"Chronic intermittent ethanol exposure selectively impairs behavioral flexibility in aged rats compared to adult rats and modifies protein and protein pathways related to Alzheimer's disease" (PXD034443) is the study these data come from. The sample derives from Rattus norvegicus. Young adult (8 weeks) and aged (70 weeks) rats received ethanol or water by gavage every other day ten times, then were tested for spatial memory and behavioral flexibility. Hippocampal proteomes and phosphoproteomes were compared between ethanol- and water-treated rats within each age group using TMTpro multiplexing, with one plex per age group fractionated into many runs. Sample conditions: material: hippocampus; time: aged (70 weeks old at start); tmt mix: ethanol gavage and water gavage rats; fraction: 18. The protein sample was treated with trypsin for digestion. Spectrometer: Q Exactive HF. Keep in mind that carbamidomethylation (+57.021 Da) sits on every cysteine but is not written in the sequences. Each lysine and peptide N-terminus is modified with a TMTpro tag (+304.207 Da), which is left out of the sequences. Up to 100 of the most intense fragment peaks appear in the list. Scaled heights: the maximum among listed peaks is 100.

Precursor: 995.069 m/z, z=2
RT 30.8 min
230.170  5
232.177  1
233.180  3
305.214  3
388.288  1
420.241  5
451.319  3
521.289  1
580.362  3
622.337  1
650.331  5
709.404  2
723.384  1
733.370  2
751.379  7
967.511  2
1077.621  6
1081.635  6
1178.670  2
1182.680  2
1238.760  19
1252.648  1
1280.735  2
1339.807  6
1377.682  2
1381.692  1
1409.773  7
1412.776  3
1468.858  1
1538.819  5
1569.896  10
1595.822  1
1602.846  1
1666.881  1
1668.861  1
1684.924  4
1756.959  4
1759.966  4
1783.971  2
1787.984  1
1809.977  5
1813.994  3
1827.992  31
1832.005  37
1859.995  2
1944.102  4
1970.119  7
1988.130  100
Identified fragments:
1238.760 y5
1569.896 y8
751.379 b4
1409.773 b7
1339.807 y6
650.331 b3
420.241 b1
1538.819 b8
451.319 y1
580.362 y2
305.214 intact tag
709.404 y3
1280.735 b6
733.370 b4-H2O
521.289 b2
723.384 a4
622.337 a3
1468.858 y7
Best match: DTETPKEEK
Estimated confidence: almost certain
Share of listed intensity explained: 26%
Bonds covered: 7 of 8
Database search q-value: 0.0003
Organism: Rattus norvegicus
Measured neutral mass: 1988.123 Da
Stretches of unproven order: P5-K6